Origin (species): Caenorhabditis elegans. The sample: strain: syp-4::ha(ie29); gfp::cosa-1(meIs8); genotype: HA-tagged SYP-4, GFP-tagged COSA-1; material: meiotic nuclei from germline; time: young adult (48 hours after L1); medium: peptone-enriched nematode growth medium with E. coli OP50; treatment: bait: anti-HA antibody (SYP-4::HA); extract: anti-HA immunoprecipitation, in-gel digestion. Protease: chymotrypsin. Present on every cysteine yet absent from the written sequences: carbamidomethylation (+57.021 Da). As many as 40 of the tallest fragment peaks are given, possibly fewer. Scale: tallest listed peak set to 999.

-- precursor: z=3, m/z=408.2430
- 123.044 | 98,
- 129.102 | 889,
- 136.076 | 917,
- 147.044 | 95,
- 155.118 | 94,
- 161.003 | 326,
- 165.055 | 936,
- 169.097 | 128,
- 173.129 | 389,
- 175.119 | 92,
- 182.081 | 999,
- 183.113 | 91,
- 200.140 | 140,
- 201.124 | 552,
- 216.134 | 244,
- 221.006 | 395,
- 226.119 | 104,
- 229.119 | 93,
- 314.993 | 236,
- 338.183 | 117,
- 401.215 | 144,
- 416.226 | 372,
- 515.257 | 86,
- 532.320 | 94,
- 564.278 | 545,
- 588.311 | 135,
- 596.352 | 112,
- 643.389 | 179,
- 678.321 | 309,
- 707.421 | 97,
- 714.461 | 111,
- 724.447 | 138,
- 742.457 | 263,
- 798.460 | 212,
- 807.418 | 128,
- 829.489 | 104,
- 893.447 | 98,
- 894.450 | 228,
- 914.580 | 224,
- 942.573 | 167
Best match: KGKNSKVSLVY [near certain, 99%]
Precursor mass error: -0.8 ppm
Intensity explained: 30%
Protein match: ATP synthase subunit beta, mitochondrial (atp-2, P46561)
Residues: 268-278
Protein's organism: Caenorhabditis elegans
Residues the ladder does not order: K1-K6
Ion assignments: 136.076 imm. Y, 169.097 b2-NH3, 182.081 y1, 643.389 b6, 714.461 a7, 724.447 b7-H2O, 742.457 b7, 829.489 b8, 914.580 a9, 942.573 b9